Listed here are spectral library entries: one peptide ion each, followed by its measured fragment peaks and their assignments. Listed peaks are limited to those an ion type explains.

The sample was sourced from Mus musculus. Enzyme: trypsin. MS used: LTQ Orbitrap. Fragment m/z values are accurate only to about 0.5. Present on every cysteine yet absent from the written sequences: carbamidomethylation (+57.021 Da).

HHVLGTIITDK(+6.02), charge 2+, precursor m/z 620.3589
275.19 30 b2
356.34 29 b3-H2O
369.24 6 y3
374.23 7 b3
375.06 2 b3 M+1
482.40 2 y4
544.29 3 b5
551.89 100 y10^2
611.39 71 prec-H2O^2
645.45 2 b6
696.38 3 y6
753.48 13 y7
853.63 2 b8-H2O
866.39 50 y8
867.33 7 y8 M+1
871.48 8 b8
965.61 93 y9
966.63 15 y9 M+1
1087.59 10 b10
1088.45 3 b10 M+1
1102.71 7 y10
Estimated probability: 99%